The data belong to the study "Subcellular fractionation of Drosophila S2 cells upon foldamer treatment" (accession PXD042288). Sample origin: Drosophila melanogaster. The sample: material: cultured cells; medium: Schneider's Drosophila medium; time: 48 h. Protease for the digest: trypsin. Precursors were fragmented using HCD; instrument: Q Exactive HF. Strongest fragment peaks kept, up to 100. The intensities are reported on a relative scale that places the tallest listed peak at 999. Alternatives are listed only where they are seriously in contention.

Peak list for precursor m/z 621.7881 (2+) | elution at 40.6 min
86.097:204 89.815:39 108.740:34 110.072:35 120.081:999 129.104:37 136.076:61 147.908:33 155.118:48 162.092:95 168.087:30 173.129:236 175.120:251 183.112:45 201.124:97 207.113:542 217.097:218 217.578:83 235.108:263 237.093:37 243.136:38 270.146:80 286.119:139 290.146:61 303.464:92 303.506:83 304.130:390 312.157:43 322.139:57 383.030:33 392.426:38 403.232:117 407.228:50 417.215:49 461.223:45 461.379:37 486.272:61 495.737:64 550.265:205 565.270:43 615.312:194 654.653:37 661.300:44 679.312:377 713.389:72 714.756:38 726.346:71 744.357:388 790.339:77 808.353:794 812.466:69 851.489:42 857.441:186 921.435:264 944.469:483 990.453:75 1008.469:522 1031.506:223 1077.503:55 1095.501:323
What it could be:
#1 FSSLEEM[Oxidation]IDR	high
Mass error: +1.5 ppm
Bonds covered: 9 of 9
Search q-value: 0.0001
Peak assignments: y1 at 175.120, y2 at 290.146, y3 at 403.232, y4 at 550.265, y5 at 679.312, y6 at 808.353, y7 at 921.435, y7^2 at 461.223, y8 at 1008.469, y9 at 1095.501, b2 at 235.108, b3 at 322.139, y5-CH4SO at 615.312, y5-H2O at 661.300, y6-CH4SO at 744.357, y6-H2O at 790.339, y7-CH4SO at 857.441, y8-CH4SO at 944.469, y8-H2O at 990.453, y8-H2O^2 at 495.737, y9-CH4SO at 1031.506, y9-H2O at 1077.503, b2-H2O at 217.097, b3-H2O at 304.130, b4-H2O at 417.215, a2 at 207.113, internal SL-CO at 173.129, internal SL-H2O at 183.112, internal SL at 201.124, internal LE at 243.136, imm. L/I at 86.097, imm. F at 120.081